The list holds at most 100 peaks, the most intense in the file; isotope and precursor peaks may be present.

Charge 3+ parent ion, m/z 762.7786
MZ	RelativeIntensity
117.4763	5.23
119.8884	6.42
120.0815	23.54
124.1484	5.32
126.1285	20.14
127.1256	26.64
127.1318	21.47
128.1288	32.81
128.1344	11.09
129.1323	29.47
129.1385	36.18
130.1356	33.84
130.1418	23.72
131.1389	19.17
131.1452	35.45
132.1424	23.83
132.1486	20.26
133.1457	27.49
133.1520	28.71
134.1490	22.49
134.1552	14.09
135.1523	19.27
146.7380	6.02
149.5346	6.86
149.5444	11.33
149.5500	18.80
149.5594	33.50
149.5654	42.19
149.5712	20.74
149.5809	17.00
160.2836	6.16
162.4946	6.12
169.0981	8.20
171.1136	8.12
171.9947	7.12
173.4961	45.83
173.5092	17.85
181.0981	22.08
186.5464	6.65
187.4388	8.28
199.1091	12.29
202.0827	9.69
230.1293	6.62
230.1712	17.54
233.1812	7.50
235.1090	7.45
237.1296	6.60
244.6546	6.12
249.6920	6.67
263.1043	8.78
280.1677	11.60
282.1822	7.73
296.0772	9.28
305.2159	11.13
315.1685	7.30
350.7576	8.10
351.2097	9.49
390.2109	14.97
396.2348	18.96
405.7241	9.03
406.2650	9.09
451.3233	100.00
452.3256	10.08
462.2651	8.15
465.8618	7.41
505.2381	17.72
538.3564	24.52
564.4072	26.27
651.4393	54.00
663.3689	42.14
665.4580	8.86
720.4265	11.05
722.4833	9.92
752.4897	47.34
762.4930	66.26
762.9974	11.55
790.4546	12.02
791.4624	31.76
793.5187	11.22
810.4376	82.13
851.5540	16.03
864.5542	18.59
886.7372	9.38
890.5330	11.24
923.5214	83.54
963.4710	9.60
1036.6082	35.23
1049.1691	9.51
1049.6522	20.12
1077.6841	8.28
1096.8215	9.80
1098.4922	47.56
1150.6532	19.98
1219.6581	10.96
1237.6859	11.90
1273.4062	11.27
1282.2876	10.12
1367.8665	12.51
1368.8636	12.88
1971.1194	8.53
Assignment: (tmtpro)-TQEFILNSPTVTSIK(tmtpro), 99%
Modified residues: a TMTpro tag on the N-terminus and a TMTpro tag on K15
Formula: C91[13C]14H174N20[15N]4O31
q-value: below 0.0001
Order taken from the database: Q2-E3, P9-T10
Annotated peaks:
  120.0815 immonium F
  126.1285 reporter ion
  127.1256 reporter ion
  127.1318 reporter ion
  128.1288 reporter ion
  128.1344 reporter ion
  129.1323 reporter ion
  129.1385 reporter ion
  130.1356 reporter ion
  130.1418 reporter ion
  131.1389 reporter ion
  131.1452 reporter ion
  132.1424 reporter ion
  132.1486 reporter ion
  133.1457 reporter ion
  133.1520 reporter ion
  134.1490 reporter ion
  134.1552 reporter ion
  135.1523 reporter ion
  171.1136 PT-CO internal
  181.0981 PT-H2O internal
  199.1091 PT internal
  202.0827 NS internal
  305.2159 tag ion
  315.1685 LNS internal
  406.2650 b1
  451.3233 y1
  452.3256 y1 13C
  564.4072 y2
  651.4393 y3
  663.3689 b3
  752.4897 y4
  810.4376 b4
  851.5540 y5
  923.5214 b5
  1036.6082 b6
  1049.6522 y7
  1150.6532 b7
  1237.6859 b8

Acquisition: Material from Mus musculus was analysed. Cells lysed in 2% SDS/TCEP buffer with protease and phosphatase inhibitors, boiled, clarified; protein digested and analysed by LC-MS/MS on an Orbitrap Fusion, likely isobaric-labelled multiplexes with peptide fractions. Protease for the digest: trypsin. Acquisition details: instrument Orbitrap Fusion, fragmentation HCD.